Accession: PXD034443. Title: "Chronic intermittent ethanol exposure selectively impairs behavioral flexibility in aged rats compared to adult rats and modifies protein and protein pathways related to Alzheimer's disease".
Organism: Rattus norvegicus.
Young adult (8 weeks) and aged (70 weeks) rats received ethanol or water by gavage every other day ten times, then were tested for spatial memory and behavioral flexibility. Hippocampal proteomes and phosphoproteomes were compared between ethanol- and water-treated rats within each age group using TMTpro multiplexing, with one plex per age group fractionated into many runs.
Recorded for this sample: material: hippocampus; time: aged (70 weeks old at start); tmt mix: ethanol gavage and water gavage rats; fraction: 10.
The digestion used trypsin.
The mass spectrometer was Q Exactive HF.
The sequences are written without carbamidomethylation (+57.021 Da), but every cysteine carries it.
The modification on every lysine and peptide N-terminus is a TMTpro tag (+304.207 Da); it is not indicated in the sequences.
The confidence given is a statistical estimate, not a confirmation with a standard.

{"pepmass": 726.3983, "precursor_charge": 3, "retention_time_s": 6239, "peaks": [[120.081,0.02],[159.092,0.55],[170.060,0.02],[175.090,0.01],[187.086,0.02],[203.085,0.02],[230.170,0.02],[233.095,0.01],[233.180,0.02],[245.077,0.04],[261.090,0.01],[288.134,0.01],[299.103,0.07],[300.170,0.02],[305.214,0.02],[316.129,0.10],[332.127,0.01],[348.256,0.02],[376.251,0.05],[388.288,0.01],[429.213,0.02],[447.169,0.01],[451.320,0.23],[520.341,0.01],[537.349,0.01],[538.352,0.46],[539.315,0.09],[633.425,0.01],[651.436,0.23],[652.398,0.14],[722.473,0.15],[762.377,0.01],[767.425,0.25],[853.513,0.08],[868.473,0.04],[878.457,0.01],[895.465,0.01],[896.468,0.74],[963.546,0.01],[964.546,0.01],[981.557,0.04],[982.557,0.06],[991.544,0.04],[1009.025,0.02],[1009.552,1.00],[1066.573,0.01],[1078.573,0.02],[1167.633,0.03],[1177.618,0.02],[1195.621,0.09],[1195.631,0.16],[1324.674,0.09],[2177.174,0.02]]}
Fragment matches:
451.320: y1 +K
538.352: y2 +S
651.436: y3 +L
722.473: y4 +A
853.513: y5 +M
982.557: y6 +E
376.251: b1 +A
539.315: b2 +Y
652.398: b3 +I
767.425: b4 +D
896.468: b5 +E
1009.552: b6 +L
1195.631: b7 +W
1324.674: b8 +E
520.341: y2-H2O
633.425: y3-H2O
964.546: y6-H2O
878.457: b5-H2O
991.544: b6-H2O
1177.618: b7-H2O
348.256: a1
868.473: a5
981.557: a6
1167.633: a7
2177.174: precursor
175.090: MA-CO internal
203.085: MA internal
233.095: EM-CO internal
245.077: DE internal
261.090: EM internal
288.134: WE-CO internal
300.170: LW internal
316.129: WE internal
332.127: EMA internal
429.213: ELW internal
447.169: WEM internal
159.092: imm. W
305.214: cleaved tag
Matches:
  AYIDELWEMALSK (confidence 99%)
Mods: only the fixed ones; Monoisotopic mass: 2176.1735 Da; Precursor error: -0.2 ppm; Matched intensity: 93%; Bond coverage: 12 of 12; From protein: Exocyst complex component (Exoc6b, A0ABK0M2U2); Neutral mass: 2176.173 Da; Residues the ladder does not order: none